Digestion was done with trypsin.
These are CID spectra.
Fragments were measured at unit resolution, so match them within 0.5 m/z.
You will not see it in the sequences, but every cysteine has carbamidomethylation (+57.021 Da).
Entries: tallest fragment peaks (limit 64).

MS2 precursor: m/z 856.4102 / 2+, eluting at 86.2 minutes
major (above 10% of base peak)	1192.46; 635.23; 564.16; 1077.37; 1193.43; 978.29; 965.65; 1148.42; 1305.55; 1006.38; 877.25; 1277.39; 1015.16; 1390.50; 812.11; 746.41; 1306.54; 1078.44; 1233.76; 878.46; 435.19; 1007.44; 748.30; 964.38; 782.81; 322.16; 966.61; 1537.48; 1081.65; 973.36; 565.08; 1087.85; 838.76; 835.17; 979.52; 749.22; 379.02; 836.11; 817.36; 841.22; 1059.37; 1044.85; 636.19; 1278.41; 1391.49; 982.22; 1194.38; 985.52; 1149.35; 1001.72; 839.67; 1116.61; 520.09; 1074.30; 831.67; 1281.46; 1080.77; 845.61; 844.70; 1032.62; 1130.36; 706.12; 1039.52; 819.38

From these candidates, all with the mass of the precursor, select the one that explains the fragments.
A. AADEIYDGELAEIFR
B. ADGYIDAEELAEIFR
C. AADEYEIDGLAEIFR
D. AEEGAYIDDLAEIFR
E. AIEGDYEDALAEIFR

B

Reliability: 99%
What each peak is:
| m/z | ion |
|---|---|
| 1192.46 | y_10 |
| 635.23 | y_5 |
| 564.16 | y_4 |
| 1077.37 | y_9 or b_10 |
| 1193.43 | y_10 iso1 |
| 1148.42 | b_11 |
| 1305.55 | y_11 |
| 1006.38 | y_8 |
| 877.25 | y_7 |
| 1277.39 | b_12 |
| 1390.50 | b_13 |
| 1306.54 | y_11 iso1 |
| 435.19 | y_3 |
| 1007.44 | y_8 iso1 |
| 748.30 | y_6 |
| 964.38 | b_9 |
| 322.16 | y_2 |
| 1537.48 | b_14 |
| 565.08 | y_4 iso1 |
| 835.17 | b_8 |
| 379.02 | a_4 |
| 1059.37 | b_10-H2O |
| 636.19 | y_5 iso1 |
| 1278.41 | b_12 iso1 |
| 1391.49 | b_13 iso1 |
| 1149.35 | b_11 iso1 |
| 520.09 | b_5 |
| 1130.36 | b_11-H2O |
| 706.12 | b_7 |